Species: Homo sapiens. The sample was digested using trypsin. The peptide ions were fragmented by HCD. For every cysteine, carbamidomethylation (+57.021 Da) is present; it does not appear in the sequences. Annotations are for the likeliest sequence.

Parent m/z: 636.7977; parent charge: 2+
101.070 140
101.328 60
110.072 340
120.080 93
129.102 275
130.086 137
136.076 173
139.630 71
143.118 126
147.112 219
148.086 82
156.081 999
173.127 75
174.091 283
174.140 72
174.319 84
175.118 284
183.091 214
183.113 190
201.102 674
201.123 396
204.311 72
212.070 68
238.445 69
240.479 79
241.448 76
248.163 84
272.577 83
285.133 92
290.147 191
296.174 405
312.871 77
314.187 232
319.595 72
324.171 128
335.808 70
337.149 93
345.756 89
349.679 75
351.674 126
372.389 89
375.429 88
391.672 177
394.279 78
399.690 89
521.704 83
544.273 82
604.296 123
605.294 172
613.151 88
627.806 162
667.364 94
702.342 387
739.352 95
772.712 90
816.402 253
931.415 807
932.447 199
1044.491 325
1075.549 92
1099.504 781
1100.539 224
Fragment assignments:
  175.118 y1 +R
  290.147 y2 +D
  605.294 y5 +TVD
  702.342 y6 +P
  351.674 y6++
  931.415 y8 +DN
  1044.491 y9 +I
  399.690 y7-H2O++
  324.171 b2-H2O
  201.102 a1
  314.187 a2
Putative IDs:
1. [+42.0106]-WIDNPTVDDR 0.99
Mods: acetylation on the N-terminus; Molecular formula: C55H81N15O20; Theoretical neutral mass: 1271.5782 Da; Mass error: +2.1 ppm; Intensity explained: 29%; Bonds covered: 6 of 9; Protein: Vinculin (VCL, P18206); Protein's organism: Homo sapiens